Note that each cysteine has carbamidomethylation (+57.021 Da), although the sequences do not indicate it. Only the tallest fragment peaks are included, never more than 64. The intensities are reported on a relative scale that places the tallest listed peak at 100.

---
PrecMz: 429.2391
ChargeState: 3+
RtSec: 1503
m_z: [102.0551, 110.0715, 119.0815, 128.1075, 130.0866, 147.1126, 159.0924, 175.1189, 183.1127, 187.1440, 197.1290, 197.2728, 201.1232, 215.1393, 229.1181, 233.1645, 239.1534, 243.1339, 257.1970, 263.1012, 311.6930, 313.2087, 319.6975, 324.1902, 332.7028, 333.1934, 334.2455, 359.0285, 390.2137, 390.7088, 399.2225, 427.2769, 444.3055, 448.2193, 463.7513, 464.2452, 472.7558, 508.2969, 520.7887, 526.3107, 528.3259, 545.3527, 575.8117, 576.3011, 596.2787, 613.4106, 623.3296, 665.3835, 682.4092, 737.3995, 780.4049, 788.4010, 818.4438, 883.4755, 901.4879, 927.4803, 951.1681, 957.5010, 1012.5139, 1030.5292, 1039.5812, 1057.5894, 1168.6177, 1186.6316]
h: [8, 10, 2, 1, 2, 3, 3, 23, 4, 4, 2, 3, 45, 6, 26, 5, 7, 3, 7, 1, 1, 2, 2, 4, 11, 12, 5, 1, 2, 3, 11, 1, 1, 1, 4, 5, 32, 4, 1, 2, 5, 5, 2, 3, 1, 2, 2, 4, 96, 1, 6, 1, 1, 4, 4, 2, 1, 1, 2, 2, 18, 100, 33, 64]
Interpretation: VEIFDHTIRR - high, 99%
Modified residues: none
Monoisotopic mass: 1284.6939 Da
Precursor mass error: +1.2 ppm
Share of listed intensity explained: 88%
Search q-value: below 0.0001
Source protein: GA4 desaturase (SMACR_01528, A0A8S8ZZE0)
Order not fixed by the main ion series: I8-R9
Explained peaks: 102.0551 imm(E) | 110.0715 imm(H) | 175.1189 y1 | 187.1440 int. TI-CO | 197.1290 int. TI-H2O | 201.1232 a2 | 215.1393 int. TI | 229.1181 b2 | 243.1339 int. EI | 263.1012 int. FD | 313.2087 y2-H2O | 324.1902 b3-H2O | 332.7028 y5-H2O++ | 333.1934 y5-NH3++ | 390.2137 y6-H2O++ | 390.7088 y6-NH3++ | 399.2225 y6++ | 427.2769 y3-NH3 | 444.3055 y3 | 463.7513 y7-H2O++ | 464.2452 y7-NH3++ | 472.7558 y7++ | 508.2969 int. HTIR | 520.7887 y8-NH3++ | 528.3259 y4-NH3 | 545.3527 y4 | 665.3835 y5-NH3 | 682.4092 y5 | 780.4049 y6-NH3 | 927.4803 y7-NH3 | 1039.5812 y8-H2O | 1057.5894 y8 | 1168.6177 y9-H2O | 1186.6316 y9

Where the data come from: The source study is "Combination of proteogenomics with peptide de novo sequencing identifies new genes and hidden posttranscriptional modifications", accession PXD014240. The sample comes from Sordaria macrospora. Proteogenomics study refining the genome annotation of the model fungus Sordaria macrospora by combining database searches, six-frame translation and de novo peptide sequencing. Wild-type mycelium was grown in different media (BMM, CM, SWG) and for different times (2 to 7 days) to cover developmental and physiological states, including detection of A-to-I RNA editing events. The sample was digested using trypsin.